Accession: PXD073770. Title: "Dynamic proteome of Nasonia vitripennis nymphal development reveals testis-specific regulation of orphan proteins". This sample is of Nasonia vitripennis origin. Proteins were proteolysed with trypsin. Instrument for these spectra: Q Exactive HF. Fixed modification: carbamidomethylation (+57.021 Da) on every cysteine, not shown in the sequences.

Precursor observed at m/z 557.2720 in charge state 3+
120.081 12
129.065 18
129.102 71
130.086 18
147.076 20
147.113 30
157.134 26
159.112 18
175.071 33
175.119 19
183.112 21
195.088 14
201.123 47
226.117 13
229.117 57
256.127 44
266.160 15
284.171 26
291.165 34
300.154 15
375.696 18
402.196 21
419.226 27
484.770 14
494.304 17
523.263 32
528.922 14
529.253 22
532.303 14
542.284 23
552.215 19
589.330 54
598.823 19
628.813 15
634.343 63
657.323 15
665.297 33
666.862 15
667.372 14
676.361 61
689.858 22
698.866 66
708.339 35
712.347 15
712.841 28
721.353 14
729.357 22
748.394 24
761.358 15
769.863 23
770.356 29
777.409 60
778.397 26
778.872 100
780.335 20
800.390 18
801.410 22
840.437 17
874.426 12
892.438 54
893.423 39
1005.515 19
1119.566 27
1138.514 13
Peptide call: IDQGHNIDTSGIQGSK - 90%
Molecular formula: C68H112N22O27; Monoisotopic mass: 1668.8067 Da; Mass error: -7.5 ppm; Matched intensity: 55%; Backbone bonds with an ion: 14 of 15; Protein: Ras-related protein Rab-1A (100114465, A0A7M7GC71); Protein positions: 192-207; Organism: Nasonia vitripennis; Measured neutral mass: 1668.794 Da; Order not shown by the fragments: G14-S15
Fragment ions: 147.113 y1, 291.165 y3, 419.226 y4, 532.303 y5, 589.330 y6, 676.361 y7, 777.409 y8, 892.438 y9, 1005.515 y10, 1119.566 y11, 628.813 y12^2, 657.323 y13^2, 721.353 y14^2, 778.872 y15^2, 229.117 b2, 665.297 b6, 778.397 b7, 893.423 b8, 1138.514 b11, 129.102 y1-H2O, 130.086 y1-NH3, 402.196 y4-NH3, 874.426 y9-H2O, 712.347 y14-H2O^2, 712.841 y14-NH3^2, 769.863 y15-H2O^2, 770.356 y15-NH3^2, 761.358 b7-NH3, 201.123 a2, 195.088 internal GH